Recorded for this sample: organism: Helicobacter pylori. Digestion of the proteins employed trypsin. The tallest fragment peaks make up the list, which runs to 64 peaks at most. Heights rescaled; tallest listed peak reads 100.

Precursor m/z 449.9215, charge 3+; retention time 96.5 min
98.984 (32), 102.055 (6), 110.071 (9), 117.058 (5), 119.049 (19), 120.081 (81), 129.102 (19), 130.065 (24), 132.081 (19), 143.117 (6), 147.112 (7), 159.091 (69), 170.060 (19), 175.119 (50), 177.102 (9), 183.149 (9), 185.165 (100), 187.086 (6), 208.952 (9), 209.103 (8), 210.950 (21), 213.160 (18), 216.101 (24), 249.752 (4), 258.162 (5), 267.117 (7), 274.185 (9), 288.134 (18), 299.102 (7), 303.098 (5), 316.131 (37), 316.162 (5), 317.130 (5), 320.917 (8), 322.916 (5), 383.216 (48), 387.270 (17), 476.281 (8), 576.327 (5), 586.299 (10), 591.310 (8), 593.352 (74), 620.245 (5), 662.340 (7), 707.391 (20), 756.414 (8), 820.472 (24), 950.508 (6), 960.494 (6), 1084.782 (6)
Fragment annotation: 175.119 = y1 +R, 383.216 = y3 +AH, 593.352 = y5 +PI, 707.391 = y6 +N, 820.472 = y7 +L, 213.160 = b2 +LV, 576.327 = y5-17, 185.165 = a2, 209.103 = internal AH, 288.134 = internal WE-28, 316.131 = internal WE, 102.055 = imm(E), 110.071 = imm(H), 159.091 = imm(W)
Best hit: LVWELNPIAHR (almost certain)
Chemical formula: C63H98N18O15; Error: -2.4 ppm; Explained intensity: 52%; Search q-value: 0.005; Neutral mass: 1346.743 Da